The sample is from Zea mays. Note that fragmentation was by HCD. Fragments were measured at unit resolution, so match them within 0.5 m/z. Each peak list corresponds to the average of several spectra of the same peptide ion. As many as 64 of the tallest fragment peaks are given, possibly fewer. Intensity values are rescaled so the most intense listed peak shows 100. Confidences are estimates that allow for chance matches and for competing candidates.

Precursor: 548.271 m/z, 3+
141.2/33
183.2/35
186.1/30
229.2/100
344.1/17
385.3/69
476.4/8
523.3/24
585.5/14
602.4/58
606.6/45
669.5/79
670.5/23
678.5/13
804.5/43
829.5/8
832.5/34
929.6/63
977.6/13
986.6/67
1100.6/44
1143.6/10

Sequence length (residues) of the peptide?
Peptide length = 14 residues.

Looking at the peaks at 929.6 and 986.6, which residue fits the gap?
The gap is 57.0, which matches glycine (G), residue mass 57.0.

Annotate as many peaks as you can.
385.3 y3 +LPR; 669.5 y5 +FH; 832.5 y6 +Y; 929.6 y7 +P; 986.6 y8 +G; 1100.6 y9 +N; 229.2 b2 +DL; 606.6 y10-18^2+; 670.5 y5 13C

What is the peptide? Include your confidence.
DLANENGPYFHLPR
Match confidence: 99%

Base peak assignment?
m/z 229.2: b2, the first 2 residues (DL), charge 1+.